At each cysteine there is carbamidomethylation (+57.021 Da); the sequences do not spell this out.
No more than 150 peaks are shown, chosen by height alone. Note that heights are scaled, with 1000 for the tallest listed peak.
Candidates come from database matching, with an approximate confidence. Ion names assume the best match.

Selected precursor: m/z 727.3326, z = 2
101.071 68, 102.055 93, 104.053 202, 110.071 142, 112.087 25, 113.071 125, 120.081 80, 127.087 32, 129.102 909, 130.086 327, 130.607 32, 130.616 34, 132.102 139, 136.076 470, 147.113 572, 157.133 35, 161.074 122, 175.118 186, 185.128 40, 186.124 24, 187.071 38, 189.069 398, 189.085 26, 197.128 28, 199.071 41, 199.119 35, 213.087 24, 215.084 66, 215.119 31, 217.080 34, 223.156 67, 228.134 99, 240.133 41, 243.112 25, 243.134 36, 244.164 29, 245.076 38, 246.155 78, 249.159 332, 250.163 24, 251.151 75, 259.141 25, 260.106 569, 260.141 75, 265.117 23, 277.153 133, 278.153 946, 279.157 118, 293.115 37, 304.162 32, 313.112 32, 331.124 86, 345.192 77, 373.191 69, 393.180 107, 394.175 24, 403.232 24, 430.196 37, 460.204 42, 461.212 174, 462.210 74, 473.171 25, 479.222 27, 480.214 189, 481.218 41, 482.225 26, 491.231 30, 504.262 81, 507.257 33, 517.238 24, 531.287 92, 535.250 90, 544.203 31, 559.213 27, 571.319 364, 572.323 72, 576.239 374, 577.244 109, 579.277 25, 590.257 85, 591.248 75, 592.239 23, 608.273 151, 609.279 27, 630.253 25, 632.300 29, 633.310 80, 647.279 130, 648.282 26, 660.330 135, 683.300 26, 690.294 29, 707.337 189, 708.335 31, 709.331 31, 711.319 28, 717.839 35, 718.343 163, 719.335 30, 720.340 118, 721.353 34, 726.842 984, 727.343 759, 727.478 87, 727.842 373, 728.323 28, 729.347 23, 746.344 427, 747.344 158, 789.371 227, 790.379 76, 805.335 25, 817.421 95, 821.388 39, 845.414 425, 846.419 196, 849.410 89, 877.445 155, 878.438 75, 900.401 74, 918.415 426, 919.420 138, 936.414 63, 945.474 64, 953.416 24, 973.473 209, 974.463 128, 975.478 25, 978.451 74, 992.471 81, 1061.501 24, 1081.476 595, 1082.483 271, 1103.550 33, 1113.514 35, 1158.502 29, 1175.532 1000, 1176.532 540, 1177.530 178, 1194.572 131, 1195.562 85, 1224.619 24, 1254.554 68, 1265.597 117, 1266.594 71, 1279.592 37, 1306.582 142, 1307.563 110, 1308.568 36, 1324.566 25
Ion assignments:
- y_8, 1081.48
- b_3, 260.11
- immonium Y, 136.08
- y_7, 918.42
- b_2, 189.07
- y_8 isotope, 1082.48
- y_6, 789.37
- immonium M, 104.05
- y_1, 175.12
- y_7 isotope, 919.42
- y_5, 660.33
- y_9, 1194.57
- b_6-H2O, 647.28
- a_2, 161.07
- y_10, 1265.60
- immonium E, 102.06
- y_4, 531.29
- y_10++, 633.31
- a_4, 345.19
- y_6 isotope, 790.38
- y_7-H2O, 900.40
- y_10 isotope, 1266.59
- b_4, 373.19
- immonium Q, 101.07
- y_2, 304.16
- b_6-H2O isotope, 648.28
- immonium R-NH3, 112.09
- y_3, 403.23
Candidate sequences:
#1 GMALYEEEQVER [99%]
Calculated monoisotopic mass: 1452.6555 Da
Precursor mass error: -3.3 ppm
Taxon: Mus musculus
Observed mass: 1452.651 Da
Order not fixed by the main ion series: G1-M2

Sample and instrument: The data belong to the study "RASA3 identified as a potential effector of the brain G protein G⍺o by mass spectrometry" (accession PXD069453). Species of origin: Mus musculus. Sample conditions: material: whole brain lysate immunoprecipitate; treatment: anti-Gαo IP, GDP; dose: 100 µM nucleotide; extract: gel plug in-gel tryptic digest. The protease used was trypsin. Acquisition details: instrument Q Exactive Plus, fragmentation HCD.